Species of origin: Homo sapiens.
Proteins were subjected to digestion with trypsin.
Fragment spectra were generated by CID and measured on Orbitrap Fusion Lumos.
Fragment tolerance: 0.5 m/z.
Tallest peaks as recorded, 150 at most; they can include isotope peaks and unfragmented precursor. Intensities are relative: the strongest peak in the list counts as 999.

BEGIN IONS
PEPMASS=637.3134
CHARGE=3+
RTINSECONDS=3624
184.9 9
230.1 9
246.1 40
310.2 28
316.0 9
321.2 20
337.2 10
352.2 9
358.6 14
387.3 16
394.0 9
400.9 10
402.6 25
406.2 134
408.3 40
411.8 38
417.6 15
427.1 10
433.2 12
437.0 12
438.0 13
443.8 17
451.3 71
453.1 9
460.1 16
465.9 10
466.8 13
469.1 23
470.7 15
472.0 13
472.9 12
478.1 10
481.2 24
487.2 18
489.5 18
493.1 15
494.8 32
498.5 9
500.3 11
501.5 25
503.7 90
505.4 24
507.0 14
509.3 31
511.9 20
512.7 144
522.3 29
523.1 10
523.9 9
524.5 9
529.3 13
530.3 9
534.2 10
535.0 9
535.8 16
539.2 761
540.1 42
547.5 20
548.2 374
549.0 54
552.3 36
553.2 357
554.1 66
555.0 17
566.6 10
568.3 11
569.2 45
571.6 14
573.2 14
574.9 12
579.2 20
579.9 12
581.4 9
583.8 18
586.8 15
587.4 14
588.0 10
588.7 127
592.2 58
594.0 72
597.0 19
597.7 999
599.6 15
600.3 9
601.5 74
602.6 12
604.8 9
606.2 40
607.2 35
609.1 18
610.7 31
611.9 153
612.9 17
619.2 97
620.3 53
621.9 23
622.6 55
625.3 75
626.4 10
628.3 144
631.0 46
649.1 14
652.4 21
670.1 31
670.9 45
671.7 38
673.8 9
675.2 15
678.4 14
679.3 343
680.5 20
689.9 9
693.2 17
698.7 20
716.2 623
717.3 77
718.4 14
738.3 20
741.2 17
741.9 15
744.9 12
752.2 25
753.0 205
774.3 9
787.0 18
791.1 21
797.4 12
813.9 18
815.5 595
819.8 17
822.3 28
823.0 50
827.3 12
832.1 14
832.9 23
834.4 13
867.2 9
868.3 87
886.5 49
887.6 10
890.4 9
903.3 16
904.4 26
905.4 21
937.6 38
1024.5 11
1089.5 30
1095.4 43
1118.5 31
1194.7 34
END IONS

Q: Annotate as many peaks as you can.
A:
mz,ion
246.1,y_2
406.2,y_3
553.2,y_4
716.2,y_5
815.5,y_6
886.5,y_7
505.4,b_2
606.2,b_3
822.3,b_5
937.6,b_6
512.7,b_7(2+)
1095.4,b_8
548.2,b_8(2+)
1194.7,b_9
597.7,b_9(2+)
679.3,b_10(2+)
753.0,b_11(2+)
832.9,b_12(2+)
868.3,b_13(2+)
503.7,b_7-H2O(2+)
539.2,b_8-H2O(2+)
588.7,b_9-H2O(2+)
554.1,y_4 iso1
717.3,y_5 iso1
887.6,y_7 iso1

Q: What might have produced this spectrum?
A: [TMTpro]-SLTSEDSAVYFC[Carbamidomethyl]AR
How sure: 99%
Other candidates: n/a

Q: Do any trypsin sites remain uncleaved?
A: It has none.

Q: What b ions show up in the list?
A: b2, b3, b5, b6, b7, b8, b9, b10, b11, b12 and b13.

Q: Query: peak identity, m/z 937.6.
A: Peak m/z 937.6 -> b_6: the first 6 residues (SLTSED), charge 1+.